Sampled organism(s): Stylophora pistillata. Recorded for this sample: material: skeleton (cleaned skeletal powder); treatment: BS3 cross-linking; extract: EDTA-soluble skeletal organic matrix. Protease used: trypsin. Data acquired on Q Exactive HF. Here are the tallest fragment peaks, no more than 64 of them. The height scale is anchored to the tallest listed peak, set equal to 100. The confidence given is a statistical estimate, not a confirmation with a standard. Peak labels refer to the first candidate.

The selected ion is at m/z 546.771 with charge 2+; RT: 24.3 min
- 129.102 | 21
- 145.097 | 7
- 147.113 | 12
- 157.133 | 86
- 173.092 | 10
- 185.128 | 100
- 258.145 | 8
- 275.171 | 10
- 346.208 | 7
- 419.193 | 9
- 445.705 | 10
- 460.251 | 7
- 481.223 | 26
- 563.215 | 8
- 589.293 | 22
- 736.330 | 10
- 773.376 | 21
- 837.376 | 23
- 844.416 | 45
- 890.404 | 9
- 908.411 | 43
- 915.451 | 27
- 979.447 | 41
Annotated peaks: 129.102 [y1-H2O], 145.097 [internal AT-CO], 147.113 [y1], 157.133 [a2], 173.092 [internal AT], 185.128 [b2], 258.145 [y2-NH3], 275.171 [y2], 346.208 [y3], 419.193 [y7²⁺], 445.705 [y8-H2O²⁺], 460.251 [y4], 481.223 [y9-H2O²⁺], 589.293 [y5], 736.330 [y6], 773.376 [y7-CH4SO], 837.376 [y7], 844.416 [y8-CH4SO], 890.404 [y8-H2O], 908.411 [y8], 915.451 [y9-CH4SO], 979.447 [y9]
Possible identities:
  IAATM[Oxidation]ENAQK 0.99
Mods: oxidation on M5
Molecular formula: C44H77N13O17S
Share of listed intensity explained: 99%
Bonds covered: 9 of 9
From protein: Maltose/maltodextrin-binding periplasmic protein (malE, P0AEX9)
Position in protein: 343-352
Organism: Escherichia coli